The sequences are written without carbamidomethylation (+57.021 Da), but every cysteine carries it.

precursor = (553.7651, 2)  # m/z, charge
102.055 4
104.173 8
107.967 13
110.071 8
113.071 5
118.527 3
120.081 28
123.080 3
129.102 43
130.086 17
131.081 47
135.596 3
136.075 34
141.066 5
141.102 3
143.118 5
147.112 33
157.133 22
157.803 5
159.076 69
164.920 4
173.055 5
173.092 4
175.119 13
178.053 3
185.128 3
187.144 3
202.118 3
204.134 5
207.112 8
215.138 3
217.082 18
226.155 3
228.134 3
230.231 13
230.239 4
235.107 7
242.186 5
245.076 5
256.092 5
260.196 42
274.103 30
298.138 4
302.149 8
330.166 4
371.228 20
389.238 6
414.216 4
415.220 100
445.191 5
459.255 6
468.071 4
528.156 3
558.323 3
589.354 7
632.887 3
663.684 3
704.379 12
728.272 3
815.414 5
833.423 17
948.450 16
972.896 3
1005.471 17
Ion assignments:
147.112 → y1
260.196 → y2
389.238 → y3
589.354 → y5
704.379 → y6
833.423 → y7
948.450 → y8
1005.471 → y9
159.076 → b2
274.103 → b3
129.102 → y1-H2O
130.086 → y1-NH3
242.186 → y2-H2O
371.228 → y3-H2O
815.414 → y7-H2O
141.066 → b2-H2O
256.092 → b3-H2O
131.081 → a2
173.055 → int(GD)
217.082 → int(DT)
245.076 → int(DE)
330.166 → int(TVE)
445.191 → int(EDTV)
102.055 → imm E
Matches: {"TGDEDTVELK": 0.99}
Precursor mass error: +1.6 ppm
Bonds covered: 8 of 9
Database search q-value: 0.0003
Protein match: CDK5 regulatory subunit-associated protein 2 (Cdk5rap2, Q8K389)
Residues: 861-870
Organism: Mus musculus
Neutral mass: 1105.516 Da
Stretches of unproven order: T6-V7

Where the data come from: The sample was obtained from Mus musculus. The protein sample was treated with trypsin for digestion. Data acquired on Q Exactive HF. Where isotope peaks gave a fragment's charge, it was converted to its singly charged m/z.